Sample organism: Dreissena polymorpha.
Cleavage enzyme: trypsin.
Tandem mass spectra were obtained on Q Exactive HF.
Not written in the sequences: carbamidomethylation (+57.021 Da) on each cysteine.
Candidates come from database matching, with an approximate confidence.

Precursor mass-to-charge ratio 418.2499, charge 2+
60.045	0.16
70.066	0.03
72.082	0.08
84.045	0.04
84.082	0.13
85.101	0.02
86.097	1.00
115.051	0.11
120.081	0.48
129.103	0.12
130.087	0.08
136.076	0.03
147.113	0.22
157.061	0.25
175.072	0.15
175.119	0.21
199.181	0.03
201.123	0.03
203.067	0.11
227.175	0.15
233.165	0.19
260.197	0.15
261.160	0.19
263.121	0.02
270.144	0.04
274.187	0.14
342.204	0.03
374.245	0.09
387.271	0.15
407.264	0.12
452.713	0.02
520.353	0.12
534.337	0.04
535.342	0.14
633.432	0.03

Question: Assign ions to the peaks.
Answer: 60.045 is a1; 84.082 is imm. K-NH3; 86.097 is imm. L/I; 120.081 is imm. F; 129.103 is y1-H2O; 130.087 is y1-NH3; 147.113 is y1; 175.072 is a2; 199.181 is int(IL-CO); 203.067 is b2; 227.175 is int(IL); 233.165 is int(LF-CO); 260.197 is y2; 261.160 is int(LF); 342.204 is int(DIL); 374.245 is int(ILF); 407.264 is y3; 520.353 is y4; 633.432 is y5

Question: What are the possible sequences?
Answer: SDILFIK
Posterior probability: 98%